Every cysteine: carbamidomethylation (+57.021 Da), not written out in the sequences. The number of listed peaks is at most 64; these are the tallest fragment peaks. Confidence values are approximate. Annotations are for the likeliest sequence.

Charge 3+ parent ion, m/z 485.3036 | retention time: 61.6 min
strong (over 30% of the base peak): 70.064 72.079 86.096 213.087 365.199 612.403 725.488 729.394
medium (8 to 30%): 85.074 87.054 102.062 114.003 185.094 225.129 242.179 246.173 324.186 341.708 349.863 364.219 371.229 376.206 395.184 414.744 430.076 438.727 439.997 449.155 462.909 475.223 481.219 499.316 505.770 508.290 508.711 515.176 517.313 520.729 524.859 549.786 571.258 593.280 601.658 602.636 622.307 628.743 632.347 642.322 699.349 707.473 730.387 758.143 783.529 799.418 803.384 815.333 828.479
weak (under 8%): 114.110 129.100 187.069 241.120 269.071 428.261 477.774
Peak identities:
- 70.064: imm(P)
- 86.096: imm(L/I)
- 365.199: y7++
- 371.229: internal LISG
- 428.261: y4-H2O
- 499.316: b5
- 517.313: y5
- 612.403: b6
- 632.347: y6
- 707.473: b7-H2O
- 725.488: b7
- 729.394: y7
Sequences that fit:
* KLISGLIPDAGTIR - 0.90
Formula: C65H116N18O19; Monoisotopic mass: 1452.8664 Da; Mass error: +15.5 ppm; Backbone bonds with an ion: 5 of 13; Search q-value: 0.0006; Residues the ladder does not order: K1-G5, A10-R14

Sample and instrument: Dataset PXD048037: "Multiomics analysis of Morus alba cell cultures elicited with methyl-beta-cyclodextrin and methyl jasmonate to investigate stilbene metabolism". Species: Morus alba. The sample: material: suspension culture cells; extract: total protein, phenol extraction, tryptic digest; time: 24 h. Digestion: trypsin. The instrument was 6550 iFunnel Q-TOF LC/MS, and the fragmentation method was CID.